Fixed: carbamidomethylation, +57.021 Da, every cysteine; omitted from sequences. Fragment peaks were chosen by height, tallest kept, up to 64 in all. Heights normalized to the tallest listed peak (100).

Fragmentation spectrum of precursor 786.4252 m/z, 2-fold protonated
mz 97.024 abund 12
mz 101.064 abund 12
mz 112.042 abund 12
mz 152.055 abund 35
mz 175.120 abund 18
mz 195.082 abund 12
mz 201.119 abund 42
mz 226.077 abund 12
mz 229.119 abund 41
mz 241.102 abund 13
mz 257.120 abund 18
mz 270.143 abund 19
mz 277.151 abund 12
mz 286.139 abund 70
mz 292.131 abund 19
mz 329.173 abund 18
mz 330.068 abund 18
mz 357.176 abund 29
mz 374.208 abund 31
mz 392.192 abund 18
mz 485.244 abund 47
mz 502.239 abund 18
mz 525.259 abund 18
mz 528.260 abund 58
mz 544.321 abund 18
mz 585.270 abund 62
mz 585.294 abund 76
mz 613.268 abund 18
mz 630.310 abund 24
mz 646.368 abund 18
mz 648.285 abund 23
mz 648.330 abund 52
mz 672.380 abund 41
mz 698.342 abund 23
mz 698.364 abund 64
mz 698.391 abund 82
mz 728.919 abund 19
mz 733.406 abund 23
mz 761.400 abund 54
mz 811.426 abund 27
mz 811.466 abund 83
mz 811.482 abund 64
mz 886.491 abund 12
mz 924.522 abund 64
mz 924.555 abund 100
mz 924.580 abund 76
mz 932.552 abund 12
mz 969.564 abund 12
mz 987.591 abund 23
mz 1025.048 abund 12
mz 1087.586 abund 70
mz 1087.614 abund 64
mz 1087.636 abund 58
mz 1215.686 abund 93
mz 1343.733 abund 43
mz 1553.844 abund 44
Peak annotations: 175.120 is y1 | 528.260 is y4 | 585.270 is y5 | 698.364 is y6 | 924.522 is y8 | 1087.586 is y9 | 1343.733 is y12 | 229.119 is b2 | 286.139 is b3 | 357.176 is b4 | 485.244 is b5
Putative IDs:
* DIGAQYIIIGHSER, probability 0.99
Modified residues: none; Elemental formula: C69H110N20O22; Monoisotopic mass: 1570.8104 Da; Error: +16.2 ppm; Explained intensity: 28%; Bonds covered: 9 of 13; From protein: Triosephosphate isomerase (tpiA, P0A860); Residues: 85-98; Precursor neutral mass: 1570.836 Da; Order not fixed by the main ion series: D1-I2, H11-E13

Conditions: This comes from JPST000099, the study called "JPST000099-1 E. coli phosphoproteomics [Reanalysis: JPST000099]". Sampled organism(s): Escherichia coli. Recorded for this sample: extract: phosphopeptide enrichment. Proteins were cut into peptides with trypsin. Which instrument? TripleTOF 5600.